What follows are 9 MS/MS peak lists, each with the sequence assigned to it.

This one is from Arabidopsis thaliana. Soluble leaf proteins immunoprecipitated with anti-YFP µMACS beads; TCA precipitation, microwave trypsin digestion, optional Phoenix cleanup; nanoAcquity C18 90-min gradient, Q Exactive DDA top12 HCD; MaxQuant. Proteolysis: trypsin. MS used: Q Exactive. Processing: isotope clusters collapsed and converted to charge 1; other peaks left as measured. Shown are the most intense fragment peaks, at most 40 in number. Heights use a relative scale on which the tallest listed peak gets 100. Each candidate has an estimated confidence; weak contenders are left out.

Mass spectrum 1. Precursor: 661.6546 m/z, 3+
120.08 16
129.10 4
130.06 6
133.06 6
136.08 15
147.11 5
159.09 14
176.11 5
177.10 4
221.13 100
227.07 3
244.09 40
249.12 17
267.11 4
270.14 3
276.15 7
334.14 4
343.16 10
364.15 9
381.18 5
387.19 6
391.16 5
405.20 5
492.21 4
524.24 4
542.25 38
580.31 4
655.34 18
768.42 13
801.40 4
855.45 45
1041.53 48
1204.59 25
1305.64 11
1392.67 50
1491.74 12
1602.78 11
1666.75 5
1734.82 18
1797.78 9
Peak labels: 120.08 [F immonium] | 129.10 [y1-H2O] | 136.08 [Y immonium] | 147.11 [y1] | 159.09 [W immonium] | 221.13 [a2] | 244.09 [int DQ] | 249.12 [b2] | 267.11 [int HE] | 276.15 [y2] | 343.16 [int DQV] | 364.15 [b3] | 387.19 [y3-H2O] | 391.16 [int FDQ] | 405.20 [y3] | 492.21 [b4] | 524.24 [y4-H2O] | 542.25 [y4] | 655.34 [y5] | 768.42 [y6] | 801.40 [y13-H2O^2] | 855.45 [y7] | 1041.53 [y8] | 1204.59 [y9] | 1305.64 [y10] | 1392.67 [y11] | 1491.74 [y12] | 1602.78 [y13-NH3] | 1734.82 [y14]
Top candidate: TFDQVSTYWSLIHEEK
Match confidence: confident, 99%
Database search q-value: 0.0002
Order not fixed by the main ion series: T1-F2

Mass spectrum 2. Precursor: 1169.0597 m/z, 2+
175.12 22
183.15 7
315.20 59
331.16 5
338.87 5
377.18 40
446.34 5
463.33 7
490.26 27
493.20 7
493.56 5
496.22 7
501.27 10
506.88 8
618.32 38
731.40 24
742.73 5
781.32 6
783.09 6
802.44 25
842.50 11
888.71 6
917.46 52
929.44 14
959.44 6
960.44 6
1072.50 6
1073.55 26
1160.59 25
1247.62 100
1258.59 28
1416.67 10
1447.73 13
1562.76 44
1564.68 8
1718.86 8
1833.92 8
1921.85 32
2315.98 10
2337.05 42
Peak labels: 175.12 [y1] | 331.16 [b4] | 377.18 [y3] | 490.26 [y4] | 618.32 [y5] | 731.40 [y6] | 802.44 [y7] | 917.46 [y8] | 1073.55 [y10] | 1160.59 [y11] | 1247.62 [y12] | 1447.73 [y14] | 1562.76 [y15] | 1718.86 [y17]
Top candidate: SAATSSNGVDSLSSGVDALQISDR
Match confidence: confident, 99%
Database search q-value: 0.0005
Order not fixed by the main ion series: S1-T4, S5-N7, G8-V9, S11-L12, G15-V16, S22-D23

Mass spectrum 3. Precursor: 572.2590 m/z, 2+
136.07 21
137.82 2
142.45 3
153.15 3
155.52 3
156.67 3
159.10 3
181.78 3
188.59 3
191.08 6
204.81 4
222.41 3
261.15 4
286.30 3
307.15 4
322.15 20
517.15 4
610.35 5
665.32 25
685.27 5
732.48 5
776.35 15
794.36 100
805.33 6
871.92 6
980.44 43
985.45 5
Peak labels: 136.07 [Y immonium] | 261.15 [y2] | 322.15 [a2] | 665.32 [y5] | 776.35 [y6-H2O] | 794.36 [y6] | 980.44 [y7]
Top candidate: YWEEQFNK
Match confidence: confident, 99%
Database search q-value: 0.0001
Order not fixed by the main ion series: E4-F6, N7-K8

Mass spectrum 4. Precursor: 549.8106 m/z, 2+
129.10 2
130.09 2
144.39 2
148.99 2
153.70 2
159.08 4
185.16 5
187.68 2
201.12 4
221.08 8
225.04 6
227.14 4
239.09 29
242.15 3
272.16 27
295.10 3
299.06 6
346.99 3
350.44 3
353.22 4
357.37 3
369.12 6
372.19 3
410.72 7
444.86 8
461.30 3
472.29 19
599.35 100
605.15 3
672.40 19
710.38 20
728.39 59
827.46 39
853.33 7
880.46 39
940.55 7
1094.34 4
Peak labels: 129.10 [y1-H2O] | 130.09 [y1-NH3] | 159.08 [b2] | 272.16 [b3] | 353.22 [b4-H2O] | 372.19 [y3-NH3] | 599.35 [y5] | 710.38 [y6-H2O] | 728.39 [y6] | 827.46 [y7] | 940.55 [y8]
Top candidate: SALVEPLNQK
Match confidence: probable, 90%
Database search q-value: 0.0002
Order not fixed by the main ion series: S1-A2, P6-K10

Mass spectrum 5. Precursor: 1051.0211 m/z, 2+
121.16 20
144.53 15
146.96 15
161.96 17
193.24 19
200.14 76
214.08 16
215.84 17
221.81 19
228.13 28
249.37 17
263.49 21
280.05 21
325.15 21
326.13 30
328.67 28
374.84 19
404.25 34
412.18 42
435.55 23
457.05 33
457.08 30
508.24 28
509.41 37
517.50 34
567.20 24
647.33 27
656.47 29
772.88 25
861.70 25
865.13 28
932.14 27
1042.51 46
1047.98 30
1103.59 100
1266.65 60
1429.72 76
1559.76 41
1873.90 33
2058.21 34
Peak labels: 200.14 [a2] | 228.13 [b2] | 325.15 [b3-H2O] | 326.13 [b3-NH3] | 404.25 [y4] | 412.18 [b4-H2O] | 647.33 [y6] | 1042.51 [p-NH3^2] | 1103.59 [y10] | 1266.65 [y11] | 1429.72 [y12] | 1873.90 [y16]
Top candidate: QVDSIEYYTELINESVAK
Match confidence: probable, 90%
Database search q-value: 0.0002
Order not fixed by the main ion series: Q1-V2, D3-E6, T9-I12, N13-E14, S15-K18

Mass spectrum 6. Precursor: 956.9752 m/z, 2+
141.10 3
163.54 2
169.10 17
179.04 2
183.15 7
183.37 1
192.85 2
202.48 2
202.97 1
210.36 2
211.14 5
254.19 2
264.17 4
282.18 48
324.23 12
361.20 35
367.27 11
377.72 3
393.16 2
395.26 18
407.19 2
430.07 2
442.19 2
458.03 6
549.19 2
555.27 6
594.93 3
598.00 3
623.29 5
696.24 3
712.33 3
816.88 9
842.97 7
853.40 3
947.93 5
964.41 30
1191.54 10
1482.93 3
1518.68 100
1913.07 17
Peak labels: 141.10 [a2] | 169.10 [b2] | 183.15 [int PI-CO] | 211.14 [int PI] | 254.19 [a3] | 264.17 [b3-H2O] | 282.18 [b3] | 324.23 [int PIL] | 361.20 [y2] | 367.27 [a4] | 395.26 [b4] | 442.19 [int PTEN] | 555.27 [int PTENL] | 623.29 [y4] | 964.41 [y7] | 1191.54 [y9] | 1518.68 [y12]
Top candidate: APILPTENLPEDFDWR
Match confidence: probable, 90%
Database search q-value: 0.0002
Order not fixed by the main ion series: A1-P2, P5-E7, N8-L9, P10-D12, F13-D14, W15-R16

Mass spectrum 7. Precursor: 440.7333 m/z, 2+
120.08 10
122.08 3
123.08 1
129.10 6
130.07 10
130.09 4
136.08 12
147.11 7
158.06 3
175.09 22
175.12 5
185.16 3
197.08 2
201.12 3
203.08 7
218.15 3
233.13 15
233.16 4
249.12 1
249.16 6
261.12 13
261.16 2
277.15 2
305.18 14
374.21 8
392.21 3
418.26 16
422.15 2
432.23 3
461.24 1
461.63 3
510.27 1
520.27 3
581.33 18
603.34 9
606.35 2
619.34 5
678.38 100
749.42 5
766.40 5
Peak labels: 129.10 [y1-H2O] | 130.09 [y1-NH3] | 136.08 [Y immonium] | 147.11 [y1] | 175.09 [a2] | 201.12 [y2-NH3] | 203.08 [b2] | 218.15 [y2] | 233.13 [int PY-CO] | 249.16 [int YI-CO] | 261.12 [int PY] | 277.15 [int YI] | 305.18 [y3] | 374.21 [int PYI] | 418.26 [y4] | 461.24 [int PYIS] | 581.33 [y5] | 678.38 [y6] | 749.42 [y7]
Top candidate: MAPYISAK
Match confidence: confident, 99%
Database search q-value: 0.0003
Order not fixed by the main ion series: none

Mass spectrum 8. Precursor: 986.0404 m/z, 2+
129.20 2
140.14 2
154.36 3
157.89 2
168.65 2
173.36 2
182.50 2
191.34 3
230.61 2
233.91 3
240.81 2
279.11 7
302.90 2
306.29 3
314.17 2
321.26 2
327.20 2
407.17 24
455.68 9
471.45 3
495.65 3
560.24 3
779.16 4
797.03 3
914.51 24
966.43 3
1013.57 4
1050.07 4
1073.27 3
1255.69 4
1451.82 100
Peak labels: 279.11 [b2] | 407.17 [b3] | 914.51 [y8] | 1013.57 [y9] | 1255.69 [b11] | 1451.82 [y13]
Top candidate: MFQIPVIEVPTNLSNIR
Match confidence: probable, 90%
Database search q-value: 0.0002
Order not fixed by the main ion series: M1-F2, P5-E8, P10-T11, N12-R17

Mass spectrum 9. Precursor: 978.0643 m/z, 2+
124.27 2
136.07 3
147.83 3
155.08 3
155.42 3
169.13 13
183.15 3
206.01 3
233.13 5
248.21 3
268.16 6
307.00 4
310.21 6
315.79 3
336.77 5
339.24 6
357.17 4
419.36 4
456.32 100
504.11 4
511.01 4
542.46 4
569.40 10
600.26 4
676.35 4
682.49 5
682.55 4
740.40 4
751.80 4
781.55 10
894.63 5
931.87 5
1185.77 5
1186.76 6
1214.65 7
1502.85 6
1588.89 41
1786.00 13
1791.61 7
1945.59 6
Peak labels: 136.07 [Y immonium] | 155.08 [int GP] | 268.16 [b3] | 310.21 [int PLV] | 456.32 [y4] | 569.40 [y5] | 682.49 [y6] | 781.55 [y7] | 894.63 [y8] | 1185.77 [y10] | 1588.89 [y14]
Top candidate: LGPVSSNDYQIVLLPLVK
Match confidence: probable, 90%
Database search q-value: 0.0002
Order not fixed by the main ion series: L1-P3, S5-D8, Y9-Q10, P15-K18